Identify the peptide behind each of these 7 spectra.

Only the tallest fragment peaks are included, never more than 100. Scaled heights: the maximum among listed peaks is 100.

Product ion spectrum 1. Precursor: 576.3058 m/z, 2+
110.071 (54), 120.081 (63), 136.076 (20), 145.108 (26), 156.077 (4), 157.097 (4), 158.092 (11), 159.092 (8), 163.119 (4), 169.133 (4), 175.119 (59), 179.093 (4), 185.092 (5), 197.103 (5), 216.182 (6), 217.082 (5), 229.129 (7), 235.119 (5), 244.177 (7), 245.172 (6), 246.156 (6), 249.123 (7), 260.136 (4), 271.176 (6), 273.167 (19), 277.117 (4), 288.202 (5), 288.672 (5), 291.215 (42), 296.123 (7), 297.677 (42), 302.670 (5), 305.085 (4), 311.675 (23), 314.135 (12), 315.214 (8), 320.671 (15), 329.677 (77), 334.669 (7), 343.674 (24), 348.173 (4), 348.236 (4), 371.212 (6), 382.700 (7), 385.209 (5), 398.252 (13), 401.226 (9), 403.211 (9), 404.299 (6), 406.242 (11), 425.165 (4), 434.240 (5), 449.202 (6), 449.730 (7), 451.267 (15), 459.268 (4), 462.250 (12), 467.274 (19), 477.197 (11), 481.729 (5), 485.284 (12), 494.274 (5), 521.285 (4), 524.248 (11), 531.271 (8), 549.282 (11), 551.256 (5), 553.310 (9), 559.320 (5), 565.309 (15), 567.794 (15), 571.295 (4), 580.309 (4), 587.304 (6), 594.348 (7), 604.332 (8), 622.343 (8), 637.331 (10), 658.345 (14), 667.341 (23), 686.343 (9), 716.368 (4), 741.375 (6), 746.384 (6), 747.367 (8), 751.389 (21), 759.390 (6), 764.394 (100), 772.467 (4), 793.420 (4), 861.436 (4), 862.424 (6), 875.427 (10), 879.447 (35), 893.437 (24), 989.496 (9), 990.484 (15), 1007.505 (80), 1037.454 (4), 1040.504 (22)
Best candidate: (+144.10)-QQWATFAR (confidence 0.99)
Mods: an iTRAQ 4-plex tag on the N-terminus
Protein match: Large ribosomal subunit protein uL13m (Mrpl13, Q9D1P0)
Observed mass: 1150.597 Da
What each peak is: imm F = 120.081, tag ion = 145.108, y1-NH3+ = 158.092, imm W = 159.092, y1+ = 175.119, y2-NH3+ = 229.129, a1+ = 245.172, y2+ = 246.156, b1+ = 273.167, b2+ = 401.226, y4+ = 494.274, y5+ = 565.309, prec-NH3++ = 567.794, b3+ = 587.304, b4+ = 658.345, b5-H2O+ = 741.375, y6+ = 751.389, b5+ = 759.390, y7-H2O+ = 861.436, y7-NH3+ = 862.424, y7+ = 879.447

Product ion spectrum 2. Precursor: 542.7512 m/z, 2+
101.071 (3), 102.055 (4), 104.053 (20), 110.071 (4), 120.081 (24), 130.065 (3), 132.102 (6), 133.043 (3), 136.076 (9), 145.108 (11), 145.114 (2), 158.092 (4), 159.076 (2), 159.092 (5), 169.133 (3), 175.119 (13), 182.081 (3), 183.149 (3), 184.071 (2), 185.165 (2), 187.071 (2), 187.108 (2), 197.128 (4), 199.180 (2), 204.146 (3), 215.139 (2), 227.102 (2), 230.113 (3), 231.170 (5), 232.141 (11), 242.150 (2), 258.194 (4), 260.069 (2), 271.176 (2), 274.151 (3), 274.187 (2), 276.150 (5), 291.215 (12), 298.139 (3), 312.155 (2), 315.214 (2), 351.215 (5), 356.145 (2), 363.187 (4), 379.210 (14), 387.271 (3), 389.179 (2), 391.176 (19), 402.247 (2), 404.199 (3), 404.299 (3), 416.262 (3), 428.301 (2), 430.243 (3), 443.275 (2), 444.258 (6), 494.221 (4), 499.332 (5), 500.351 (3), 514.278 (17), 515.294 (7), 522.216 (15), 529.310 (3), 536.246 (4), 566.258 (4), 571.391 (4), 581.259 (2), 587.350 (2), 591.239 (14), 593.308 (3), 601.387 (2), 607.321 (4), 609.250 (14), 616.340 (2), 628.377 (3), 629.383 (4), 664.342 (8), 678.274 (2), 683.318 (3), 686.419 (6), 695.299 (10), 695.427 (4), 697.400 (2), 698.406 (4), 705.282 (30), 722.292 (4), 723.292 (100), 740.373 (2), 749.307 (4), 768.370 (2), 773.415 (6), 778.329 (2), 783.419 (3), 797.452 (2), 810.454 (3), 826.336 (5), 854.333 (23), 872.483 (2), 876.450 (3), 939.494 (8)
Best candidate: (+144.10)-MDMSNMVL (confidence 0.99)
Mods: an iTRAQ 4-plex tag on the N-terminus
Observed mass: 1083.488 Da
What each peak is: imm M = 104.053, y1+ = 132.102, tag ion = 145.108, y2+ = 231.170, b1+ = 276.150, b2+ = 391.176, a3+ = 494.221, b3+ = 522.216, b4-H2O+ = 591.239, b4+ = 609.250, a5+ = 695.299, b5-H2O+ = 705.282, b5+ = 723.292, a6+ = 826.336, b6+ = 854.333

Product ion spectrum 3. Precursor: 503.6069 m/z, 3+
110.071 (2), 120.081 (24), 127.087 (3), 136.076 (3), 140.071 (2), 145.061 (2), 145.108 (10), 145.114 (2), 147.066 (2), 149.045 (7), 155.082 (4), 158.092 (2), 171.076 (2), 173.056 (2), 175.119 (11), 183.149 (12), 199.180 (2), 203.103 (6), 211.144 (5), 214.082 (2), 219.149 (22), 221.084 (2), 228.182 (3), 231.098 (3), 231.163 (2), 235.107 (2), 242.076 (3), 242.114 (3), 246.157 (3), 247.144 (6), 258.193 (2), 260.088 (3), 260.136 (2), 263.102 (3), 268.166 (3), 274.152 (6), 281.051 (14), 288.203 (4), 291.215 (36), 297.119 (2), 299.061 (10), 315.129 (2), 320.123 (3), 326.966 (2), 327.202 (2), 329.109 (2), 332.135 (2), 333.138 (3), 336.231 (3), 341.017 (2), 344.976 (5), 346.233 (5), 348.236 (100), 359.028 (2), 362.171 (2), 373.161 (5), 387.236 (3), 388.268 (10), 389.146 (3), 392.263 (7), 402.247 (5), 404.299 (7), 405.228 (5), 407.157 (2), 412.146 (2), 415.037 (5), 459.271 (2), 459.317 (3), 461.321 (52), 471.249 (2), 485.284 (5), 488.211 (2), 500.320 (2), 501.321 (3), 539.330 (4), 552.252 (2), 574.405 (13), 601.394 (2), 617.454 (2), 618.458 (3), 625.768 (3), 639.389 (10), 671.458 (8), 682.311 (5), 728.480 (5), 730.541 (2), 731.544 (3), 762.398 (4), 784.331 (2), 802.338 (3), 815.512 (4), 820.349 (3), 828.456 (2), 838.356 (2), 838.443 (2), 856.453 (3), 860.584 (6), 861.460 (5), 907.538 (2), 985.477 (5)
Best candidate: VFDGSSTSGPLLGK(+144.10) (confidence 0.99)
Mods: an iTRAQ 4-plex tag on K14
Protein match: CUB and zona pellucida-like domain-containing protein 1 (Cuzd1, P70412)
Observed mass: 1507.799 Da
What each peak is: imm F = 120.081, internal GP-CO = 127.087, internal GS = 145.061, tag ion = 145.108, internal GP = 155.082, internal DG = 173.056, internal PL-CO = 183.149, internal PL = 211.144, a2+ = 219.149, y3++ = 231.163, internal FD-CO = 235.107, internal DGS-H2O = 242.076, internal SGP = 242.114, b2+ = 247.144, internal DGS = 260.088, internal FD = 263.102, internal GPL = 268.166, y1+ = 291.215, internal FDG = 320.123, internal GSST = 333.138, y5++ = 336.231, y2+ = 348.236, b3+ = 362.171, internal FDGS = 407.157, y3+ = 461.321, b5-H2O+ = 488.211, y4+ = 574.405, y5+ = 671.458, y6+ = 728.480, y7+ = 815.512, b9-H2O+ = 820.349, b9+ = 838.356

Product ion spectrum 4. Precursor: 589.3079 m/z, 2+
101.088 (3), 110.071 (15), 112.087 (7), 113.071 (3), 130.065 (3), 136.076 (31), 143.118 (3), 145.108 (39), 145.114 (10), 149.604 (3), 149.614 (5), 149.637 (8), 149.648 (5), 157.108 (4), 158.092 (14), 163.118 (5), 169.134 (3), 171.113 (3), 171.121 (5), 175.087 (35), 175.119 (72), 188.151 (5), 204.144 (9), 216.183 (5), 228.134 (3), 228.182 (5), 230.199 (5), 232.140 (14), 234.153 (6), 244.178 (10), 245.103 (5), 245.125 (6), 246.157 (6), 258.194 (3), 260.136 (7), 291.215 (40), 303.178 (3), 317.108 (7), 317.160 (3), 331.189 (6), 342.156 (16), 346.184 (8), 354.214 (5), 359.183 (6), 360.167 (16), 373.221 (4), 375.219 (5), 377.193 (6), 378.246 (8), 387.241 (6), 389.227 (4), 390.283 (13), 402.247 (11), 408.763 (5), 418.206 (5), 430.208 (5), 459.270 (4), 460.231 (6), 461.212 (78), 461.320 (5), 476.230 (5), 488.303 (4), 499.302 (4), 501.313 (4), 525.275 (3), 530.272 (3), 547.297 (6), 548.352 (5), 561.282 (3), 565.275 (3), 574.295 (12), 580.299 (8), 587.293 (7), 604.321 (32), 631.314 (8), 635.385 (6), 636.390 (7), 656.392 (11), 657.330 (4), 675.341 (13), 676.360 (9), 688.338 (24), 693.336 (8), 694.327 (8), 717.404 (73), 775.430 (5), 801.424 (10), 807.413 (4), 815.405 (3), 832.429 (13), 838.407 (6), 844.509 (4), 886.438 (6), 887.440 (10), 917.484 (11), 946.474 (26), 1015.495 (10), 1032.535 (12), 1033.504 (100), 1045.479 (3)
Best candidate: (+144.10)-SNDIGGLW(+15.99)R (confidence 0.90)
Mods: an iTRAQ 4-plex tag on the N-terminus and oxidation on W8
Protein match: Flavin-containing monooxygenase (Gm4846, B2RWH8)
Observed mass: 1176.601 Da
What each peak is: imm R-NH3 = 112.087, tag ion = 145.108, y1-H2O+ = 157.108, y1-NH3+ = 158.092, y1+ = 175.119, a1+ = 204.144, internal IGG = 228.134, b1+ = 232.140, b2+ = 346.184, y2-H2O+ = 359.183, y2-NH3+ = 360.167, y2+ = 377.193, internal GGLW(+15.99) = 430.208, b3+ = 461.212, y4-NH3+ = 530.272, y4+ = 547.297, b4+ = 574.295, prec-H2O++ = 580.299, y5-NH3+ = 587.293, y5+ = 604.321, b5+ = 631.314, b6+ = 688.338, y6+ = 717.404, b7+ = 801.424, y7-NH3+ = 815.405, y7+ = 832.429, y8+ = 946.474

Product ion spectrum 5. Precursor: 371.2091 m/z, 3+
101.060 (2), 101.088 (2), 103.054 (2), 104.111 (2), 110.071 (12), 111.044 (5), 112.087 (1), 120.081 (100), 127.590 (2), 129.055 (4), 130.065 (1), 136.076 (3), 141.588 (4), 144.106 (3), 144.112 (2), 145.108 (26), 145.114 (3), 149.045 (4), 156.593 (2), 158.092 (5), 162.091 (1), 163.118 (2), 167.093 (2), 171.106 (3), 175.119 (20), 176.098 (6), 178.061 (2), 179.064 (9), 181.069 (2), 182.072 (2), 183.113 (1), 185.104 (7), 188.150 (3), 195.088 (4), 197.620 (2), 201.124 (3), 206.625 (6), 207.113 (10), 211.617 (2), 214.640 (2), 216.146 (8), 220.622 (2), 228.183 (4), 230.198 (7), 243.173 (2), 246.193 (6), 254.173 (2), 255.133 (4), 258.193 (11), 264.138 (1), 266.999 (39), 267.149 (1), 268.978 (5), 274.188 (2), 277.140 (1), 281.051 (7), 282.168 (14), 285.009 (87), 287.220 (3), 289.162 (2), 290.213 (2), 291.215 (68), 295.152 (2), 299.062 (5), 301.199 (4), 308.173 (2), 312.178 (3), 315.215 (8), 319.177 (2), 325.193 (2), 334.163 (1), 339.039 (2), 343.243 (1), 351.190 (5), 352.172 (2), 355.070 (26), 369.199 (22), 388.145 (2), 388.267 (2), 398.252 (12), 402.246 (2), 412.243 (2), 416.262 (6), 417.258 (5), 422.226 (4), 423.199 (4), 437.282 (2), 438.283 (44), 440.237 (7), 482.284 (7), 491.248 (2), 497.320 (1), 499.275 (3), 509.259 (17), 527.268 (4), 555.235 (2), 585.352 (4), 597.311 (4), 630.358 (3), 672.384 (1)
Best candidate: (+144.10)-HSASFFK(+144.10) (confidence 0.95)
Mods: an iTRAQ 4-plex tag on the N-terminus and an iTRAQ 4-plex tag on K7
Observed mass: 1110.605 Da
What each peak is: imm H = 110.071, imm F = 120.081, b1++ = 141.588, tag ion = 145.108, b2-H2O++ = 176.098, b2++ = 185.104, b3-H2O++ = 211.617, b3++ = 220.622, a1+ = 254.173, b4-H2O++ = 255.133, b4++ = 264.138, y1-NH3+ = 274.188, b1+ = 282.168, y1+ = 291.215, b2-H2O+ = 351.190, b2+ = 369.199, a3+ = 412.243, b3-H2O+ = 422.226, y2+ = 438.283, b3+ = 440.237, a4+ = 499.275, b4-H2O+ = 509.259, b4+ = 527.268, y3+ = 585.352, y4+ = 672.384

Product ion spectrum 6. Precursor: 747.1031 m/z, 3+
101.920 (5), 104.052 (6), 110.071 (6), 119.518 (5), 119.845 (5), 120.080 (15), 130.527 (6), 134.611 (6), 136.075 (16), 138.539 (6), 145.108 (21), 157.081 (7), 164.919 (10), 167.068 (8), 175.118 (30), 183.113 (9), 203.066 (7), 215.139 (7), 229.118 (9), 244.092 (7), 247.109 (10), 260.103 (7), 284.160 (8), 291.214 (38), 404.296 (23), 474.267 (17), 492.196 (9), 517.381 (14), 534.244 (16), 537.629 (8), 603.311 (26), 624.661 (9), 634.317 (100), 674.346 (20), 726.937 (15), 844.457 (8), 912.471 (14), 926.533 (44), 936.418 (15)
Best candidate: (+144.10)-SELEALGPVK(+144.10)PILEELGR at M+1 (confidence 0.85)
Mods: an iTRAQ 4-plex tag on the N-terminus and an iTRAQ 4-plex tag on K10
Protein match: Testis-specific serine kinase substrate (Tsks, O54887)
Observed mass: 2238.287 Da (M+1 peak)
What each peak is: tag ion = 145.108, y1+ = 175.118, b3+ = 474.267, b4+ = 603.311, b5+ = 674.346, b7+ = 844.457, y8+ = 926.533

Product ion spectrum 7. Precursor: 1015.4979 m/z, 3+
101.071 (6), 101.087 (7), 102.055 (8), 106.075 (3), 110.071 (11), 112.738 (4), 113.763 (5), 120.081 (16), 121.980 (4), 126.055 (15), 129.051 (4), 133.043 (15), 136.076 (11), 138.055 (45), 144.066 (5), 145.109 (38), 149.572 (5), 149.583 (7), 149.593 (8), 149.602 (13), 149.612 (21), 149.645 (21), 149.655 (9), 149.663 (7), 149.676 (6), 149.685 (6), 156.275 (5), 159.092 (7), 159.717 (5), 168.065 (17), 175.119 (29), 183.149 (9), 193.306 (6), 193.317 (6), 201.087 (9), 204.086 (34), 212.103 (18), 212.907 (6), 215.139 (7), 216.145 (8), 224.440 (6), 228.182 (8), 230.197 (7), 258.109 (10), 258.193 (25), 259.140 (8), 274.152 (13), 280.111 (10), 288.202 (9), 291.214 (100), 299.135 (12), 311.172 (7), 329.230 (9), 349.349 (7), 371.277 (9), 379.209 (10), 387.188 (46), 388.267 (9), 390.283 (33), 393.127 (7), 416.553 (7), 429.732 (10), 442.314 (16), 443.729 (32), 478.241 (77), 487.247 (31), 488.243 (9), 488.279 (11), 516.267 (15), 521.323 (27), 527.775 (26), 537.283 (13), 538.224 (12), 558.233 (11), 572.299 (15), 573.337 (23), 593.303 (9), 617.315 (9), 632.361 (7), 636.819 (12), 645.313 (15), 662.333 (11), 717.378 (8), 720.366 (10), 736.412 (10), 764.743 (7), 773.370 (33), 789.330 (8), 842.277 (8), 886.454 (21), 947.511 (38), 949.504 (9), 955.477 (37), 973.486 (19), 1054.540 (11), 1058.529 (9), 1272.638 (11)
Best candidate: (+144.10)-AYHEQLSVAEITSSC(+57.02)FEPNSQMVK(+144.10) at M+1 (confidence 0.99)
Mods: an iTRAQ 4-plex tag on the N-terminus, carbamidomethylation on C15 and an iTRAQ 4-plex tag on K24
Protein match: Tubulin alpha-8 chain (Tuba8, Q9JJZ2)
Observed mass: 3043.472 Da (M+1 peak)
What each peak is: imm Q = 101.071, imm E = 102.055, imm H = 110.071, imm F = 120.081, imm C(cam) = 133.043, imm Y = 136.076, tag ion = 145.109, internal AE = 201.087, internal PN = 212.103, internal IT = 215.139, b1+ = 216.145, internal EQ = 258.109, y1+ = 291.214, internal PNS = 299.135, b2+ = 379.209, b5++ = 387.188, y2+ = 390.283, b6++ = 443.729, b7-H2O++ = 478.241, b7++ = 487.247, a3+ = 488.279, b3+ = 516.267, y3+ = 521.323, b8-H2O++ = 527.775, internal YHEQ = 558.233, b9++ = 572.299, a4+ = 617.315, y4-NH3+ = 632.361, b10++ = 636.819, b4+ = 645.313, y5+ = 736.412, b5+ = 773.370, b6+ = 886.454, y7+ = 947.511, b7-H2O+ = 955.477, b7+ = 973.486, b8-H2O+ = 1054.540, y8-H2O+ = 1058.529, b10+ = 1272.638

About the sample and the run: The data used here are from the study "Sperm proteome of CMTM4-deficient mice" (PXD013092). In terms of species, the sample is from Mus musculus. Conditions of this sample: material: sperm; itraq mix: Cmtm4 knockout and wild type. The peptides come from proteins digested with trypsin. MS/MS acquired on Q Exactive.